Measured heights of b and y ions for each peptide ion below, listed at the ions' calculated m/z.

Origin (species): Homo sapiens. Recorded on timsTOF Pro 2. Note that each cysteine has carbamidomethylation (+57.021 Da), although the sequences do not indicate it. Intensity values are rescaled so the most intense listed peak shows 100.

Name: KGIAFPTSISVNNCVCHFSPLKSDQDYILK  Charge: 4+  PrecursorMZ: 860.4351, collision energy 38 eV
373.2809	33	y3
401.7265	49	b8(2+)
501.7846	48	b10(2+)
517.3133	100	b5
536.3442	80	y4
555.2955	55	y9(2+)
608.3402	55	b12(2+)
611.8375	43	y10(2+)
614.3661	47	b6
665.3617	28	b13(2+)
715.4138	56	b7
745.3770	49	b14(2+)
779.4298	23	y6
802.4457	12	b8
894.4567	46	y7
915.5298	11	b9
925.9589	53	y15(2+)
975.4931	12	y16(2+)
981.4888	31	y8
1002.5618	46	b10
1055.5084	57	y17(2+)
1060.5062	51	b19(2+)
1101.6302	11	b11
1109.5837	21	y9
1112.5299	14	y18(2+)
1165.5747	12	b21(2+)
1169.5514	53	y19(2+)
1229.6221	63	b22(2+)
1262.6016	32	y21(2+)
1319.1437	56	y22(2+)
1319.7206	40	y11
1461.7098	70	y25(2+)

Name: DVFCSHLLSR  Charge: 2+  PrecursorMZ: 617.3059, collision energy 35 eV
215.1026	27	b2
262.1510	86	y2
362.1711	31	b3
375.2350	76	y3
488.3191	52	y4
522.2017	24	b4
625.3780	83	y5
712.4100	100	y6
859.3767	52	b7
872.4407	38	y7
972.4608	12	b8
1019.5091	31	y8

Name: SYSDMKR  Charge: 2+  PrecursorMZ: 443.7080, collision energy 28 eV
251.1026	7	b2
303.2139	9	y2
338.1347	19	b3
434.2544	37	y3
549.2814	36	y4
636.3134	100	y5
799.3767	11	y6

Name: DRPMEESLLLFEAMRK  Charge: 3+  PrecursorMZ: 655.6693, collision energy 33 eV
379.6605	27	b6(2+)
391.2049	27	y6(2+)
423.1765	25	b7(2+)
447.7469	34	y7(2+)
479.7186	26	b8(2+)
500.2286	35	b4
504.2890	21	y8(2+)
505.2915	31	y4
536.2606	25	b9(2+)
629.2712	12	b5
634.3341	38	y5
758.3138	5	b6
766.3767	13	b13(2+)
781.4025	100	y6
845.3458	31	b7
894.4866	30	y7
958.4299	36	b8
1007.5707	24	y8
1071.5139	5	b9
1184.5980	14	b10

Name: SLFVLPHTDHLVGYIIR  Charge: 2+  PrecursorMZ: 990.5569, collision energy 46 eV
348.1918	29	b3
447.2602	30	b4
560.3442	92	b5
621.3719	51	y5
1085.6102	62	y9
1323.7168	48	y11
1420.7695	100	y12

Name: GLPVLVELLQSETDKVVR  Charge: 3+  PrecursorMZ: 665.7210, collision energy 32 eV
367.2340	87	b4
373.2558	17	y3
531.2829	34	y9(2+)
644.3670	42	y11(2+)
708.8883	100	y12(2+)
717.4254	61	y6
758.4225	22	y13(2+)
814.9645	31	y14(2+)
864.4987	21	y15(2+)
913.0251	20	y16(2+)
933.5000	13	y8
1061.5586	32	y9
1174.6426	12	y10

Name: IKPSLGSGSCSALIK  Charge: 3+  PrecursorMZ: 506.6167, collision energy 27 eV
346.1940	87	y6(2+)
426.2711	40	b4
444.3181	75	y4
531.3501	38	y5
629.8267	43	b13(2+)
691.3807	75	y6
702.8794	55	y14(2+)
740.4301	74	b8
778.4128	42	y7
835.4342	45	y8
1179.6038	100	y12

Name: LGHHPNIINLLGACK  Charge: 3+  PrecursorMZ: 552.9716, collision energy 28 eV
307.1435	74	y2
308.1717	17	b3
328.6668	41	b6(2+)
378.1806	66	y3
385.2088	47	b7(2+)
435.2020	100	y4
441.7509	46	b8(2+)
445.2306	11	b4
498.7723	28	b9(2+)
542.2834	42	b5
548.2861	58	y5
555.3143	66	b10(2+)
656.3263	29	b6
661.3702	19	y6
675.3715	31	y12(2+)
675.8857	47	b13(2+)
769.4104	56	b7
775.4131	42	y7
882.4944	25	b8
888.4971	29	y8
996.5374	9	b9
1001.5812	40	y9
1109.6215	18	b10
1212.6769	10	y11